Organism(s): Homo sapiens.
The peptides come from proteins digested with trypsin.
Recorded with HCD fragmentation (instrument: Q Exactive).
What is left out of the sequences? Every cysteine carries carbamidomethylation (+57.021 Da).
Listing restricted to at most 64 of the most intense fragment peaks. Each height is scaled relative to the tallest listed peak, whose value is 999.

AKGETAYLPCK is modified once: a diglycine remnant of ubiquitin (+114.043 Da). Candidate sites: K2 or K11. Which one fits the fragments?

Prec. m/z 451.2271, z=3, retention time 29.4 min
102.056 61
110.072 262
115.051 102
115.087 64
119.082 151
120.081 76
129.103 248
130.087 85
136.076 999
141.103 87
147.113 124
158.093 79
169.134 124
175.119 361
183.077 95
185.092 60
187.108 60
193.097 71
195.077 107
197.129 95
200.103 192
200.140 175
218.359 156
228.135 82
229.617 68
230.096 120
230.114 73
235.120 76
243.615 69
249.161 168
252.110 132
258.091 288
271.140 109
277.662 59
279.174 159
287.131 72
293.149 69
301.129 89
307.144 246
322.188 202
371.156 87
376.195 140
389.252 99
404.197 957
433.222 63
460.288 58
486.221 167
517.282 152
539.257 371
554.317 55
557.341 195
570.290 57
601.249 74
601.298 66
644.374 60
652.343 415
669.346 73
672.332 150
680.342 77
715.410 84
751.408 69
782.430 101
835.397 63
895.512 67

The location is K2: AK[GG]GETAYLPCK. ion(s): y2 at 307.144, y3 at 404.197 and y4 at 517.282 | fits: K2 | does not fit: K11.

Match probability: 0.99
Matched peaks:
- immonium E, 102.056
- y1-H2O, 129.103
- y1-NH3, 130.087
- immonium Y, 136.076
- y1, 147.113
- y2, 307.144
- y6++, 376.195
- y3, 404.197
- y4, 517.282
- b5, 601.298
- b6, 672.332
- y5, 680.342
- b7, 835.397